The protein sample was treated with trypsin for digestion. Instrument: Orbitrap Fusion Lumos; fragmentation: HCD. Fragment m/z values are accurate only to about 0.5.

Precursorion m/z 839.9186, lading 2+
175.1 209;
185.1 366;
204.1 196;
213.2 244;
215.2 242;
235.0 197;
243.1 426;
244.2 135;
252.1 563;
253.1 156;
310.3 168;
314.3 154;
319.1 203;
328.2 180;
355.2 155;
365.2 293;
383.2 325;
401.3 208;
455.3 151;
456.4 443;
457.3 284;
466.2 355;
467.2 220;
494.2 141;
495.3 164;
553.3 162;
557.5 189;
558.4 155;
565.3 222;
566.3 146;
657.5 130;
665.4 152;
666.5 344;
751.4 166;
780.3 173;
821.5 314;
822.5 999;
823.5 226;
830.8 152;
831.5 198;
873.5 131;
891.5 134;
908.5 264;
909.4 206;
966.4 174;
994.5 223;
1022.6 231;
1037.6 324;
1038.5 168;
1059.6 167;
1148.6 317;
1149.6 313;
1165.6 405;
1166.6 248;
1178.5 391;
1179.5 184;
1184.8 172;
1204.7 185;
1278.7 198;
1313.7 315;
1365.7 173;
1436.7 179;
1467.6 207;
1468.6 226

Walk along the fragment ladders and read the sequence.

The precursor m/z of 839.9186 at charge 2+ translates to a neutral mass of 1677.823 Da.

The y ladder begins at 19.018 (water plus a proton) and is read from the C-terminus:
y2 204.1: +185.1 = a gap that fits A + N, or G + K/Q (order open)
y3 319.1: +115.0 = D
y4 466.2: +147.1 = F
y5 565.3: +99.1 = V
y6 666.5: +101.2 = T
y7 780.3: +113.8 = N
y8 908.5: +128.2 = K/Q
y9 1037.6: +129.1 = E
y10 1165.6: +128.0 = K/Q
y11 1278.7: +113.1 = L/I
y12 1365.7: +87.0 = S
y13 1436.7: +71.0 = A
Between the last y ion and the whole peptide (MH+): 242.1 = a gap that fits E + L/I, or K/Q + N (order open)

We read the b series from the N-terminus, starting from a proton (1.007):
b2 243.1: +242.1 = a gap that fits E + L/I, or K/Q + N (order open)
b3 314.3: +71.2 = A
b4 401.3: +87.0 = S

These singly charged ions give only part of the sequence: (242.1 Da)ASL(K/Q)E(K/Q)NTVFD(185.1 Da). L is written for L/I.

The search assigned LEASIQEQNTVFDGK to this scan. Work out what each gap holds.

The gap of 242.1 is LE, calculated 242.127.
The gap of 185.1 is GK, calculated 185.116.
The peptide's calculated mass is 1677.821 Da.

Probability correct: 0.99
Peak identities: y(2) (204.1); a(2) (215.2); b(2) (243.1); b(3) (314.3); y(3) (319.1); b(4)-H2O (383.2); b(4) (401.3); y(4) (466.2); y(5) (565.3); y(6) (666.5); y(7) (780.3); y(8)-NH3 (891.5); y(8) (908.5); y(9) (1037.6); y(9) iso1 (1038.5); y(10)-NH3 (1148.6); y(10) (1165.6); y(10) iso1 (1166.6); y(11) (1278.7); y(12) (1365.7); y(13) (1436.7)